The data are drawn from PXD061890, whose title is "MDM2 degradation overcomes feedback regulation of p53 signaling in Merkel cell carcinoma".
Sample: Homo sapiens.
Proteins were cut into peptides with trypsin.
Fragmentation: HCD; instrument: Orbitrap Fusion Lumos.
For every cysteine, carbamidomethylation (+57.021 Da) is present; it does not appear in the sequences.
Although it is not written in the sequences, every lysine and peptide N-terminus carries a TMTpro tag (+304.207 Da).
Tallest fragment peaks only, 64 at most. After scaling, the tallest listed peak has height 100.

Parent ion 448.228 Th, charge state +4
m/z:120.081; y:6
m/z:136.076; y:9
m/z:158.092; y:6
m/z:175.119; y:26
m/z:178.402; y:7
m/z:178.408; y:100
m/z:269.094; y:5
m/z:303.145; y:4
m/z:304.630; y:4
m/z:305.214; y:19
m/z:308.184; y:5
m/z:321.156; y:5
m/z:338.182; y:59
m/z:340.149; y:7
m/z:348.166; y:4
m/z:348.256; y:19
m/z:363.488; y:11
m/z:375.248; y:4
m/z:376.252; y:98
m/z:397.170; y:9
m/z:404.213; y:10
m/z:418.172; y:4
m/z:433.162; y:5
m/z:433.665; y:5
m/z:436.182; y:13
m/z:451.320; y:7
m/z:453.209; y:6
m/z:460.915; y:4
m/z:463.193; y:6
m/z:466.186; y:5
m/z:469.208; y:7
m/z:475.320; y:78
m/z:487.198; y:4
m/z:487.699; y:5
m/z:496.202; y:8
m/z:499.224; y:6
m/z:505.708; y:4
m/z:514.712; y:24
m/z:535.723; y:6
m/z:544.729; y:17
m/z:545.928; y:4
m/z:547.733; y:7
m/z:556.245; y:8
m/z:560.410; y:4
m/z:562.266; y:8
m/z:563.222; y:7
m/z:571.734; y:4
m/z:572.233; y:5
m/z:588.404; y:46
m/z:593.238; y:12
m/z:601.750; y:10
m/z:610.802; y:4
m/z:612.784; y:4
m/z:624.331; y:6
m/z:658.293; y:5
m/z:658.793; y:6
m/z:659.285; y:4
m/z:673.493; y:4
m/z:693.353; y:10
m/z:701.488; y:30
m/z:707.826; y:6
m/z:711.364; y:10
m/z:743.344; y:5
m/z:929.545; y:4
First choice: AVLNPLCQVDYR, carrying a calcium ion in place of two protons (+37.947 Da) at an undetermined site, fairly confident
Neutral mass: 1788.883 Da
Fragment assignments:
175.12  y1 +R
338.18  y2 +Y
496.20  y7^2
544.73  y8^2 +P
601.75  y9^2 +N
658.29  y10^2 +L
707.83  y11^2 +V
376.25  b1 +A
475.32  b2 +V
588.40  b3 +L
158.09  y1-NH3
321.16  y2-NH3
487.20  y7-H2O^2
535.72  y8-H2O^2
593.24  y9-NH3^2
348.26  a1
560.41  a3
136.08  imm Y
305.21  intact tag
487.70  y7-H2O^2 isotope
658.79  y10^2 isotope